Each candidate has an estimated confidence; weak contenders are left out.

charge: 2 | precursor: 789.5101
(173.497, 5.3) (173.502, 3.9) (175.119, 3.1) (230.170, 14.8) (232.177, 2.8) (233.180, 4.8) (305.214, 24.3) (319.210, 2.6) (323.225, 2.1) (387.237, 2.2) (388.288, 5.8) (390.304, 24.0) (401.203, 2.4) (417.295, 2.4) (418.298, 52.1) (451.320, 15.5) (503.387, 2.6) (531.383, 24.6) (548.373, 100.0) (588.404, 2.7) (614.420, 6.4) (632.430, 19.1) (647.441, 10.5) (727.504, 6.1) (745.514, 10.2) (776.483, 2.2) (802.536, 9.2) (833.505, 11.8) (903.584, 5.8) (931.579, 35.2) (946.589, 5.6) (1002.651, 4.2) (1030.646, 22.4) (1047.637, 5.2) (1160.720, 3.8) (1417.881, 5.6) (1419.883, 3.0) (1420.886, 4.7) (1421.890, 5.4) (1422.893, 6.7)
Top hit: [TMTpro]-ILTLGEVPK[TMTpro]
P(correct): 99%
PTMs: a TMTpro tag on the N-terminus and a TMTpro tag on K9
Chemical formula: C61[13C]14H130N12[15N]4O19
Precursor error: +0.5 ppm
Intensity explained: 84%
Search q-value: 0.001
Protein: Exportin 7 (Xpo7, F1LQM9)
Protein positions: 814-822
Organism: Rattus norvegicus
Neutral mass: 1577.006 Da
Matched peaks: 548.373 y2, 418.298 b1, 931.579 b6, 531.383 b2, 305.214 whole tag, 390.304 a1, 1030.646 b7, 632.430 b3, 451.320 y1, 833.505 y5, 647.441 y3, 745.514 b4, 802.536 b5, 614.420 b3-H2O, 727.504 b4-H2O, 903.584 a6, 946.589 y6, 1047.637 y7, 1002.651 a7, 1160.720 y8, 503.387 a2, 401.203 TLGE internal, 776.483 y4

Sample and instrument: The sample was obtained from Rattus norvegicus. Recorded for this sample: material: whole brain. Proteolytic enzyme: trypsin. Instrument: Orbitrap Fusion (fragmentation by HCD).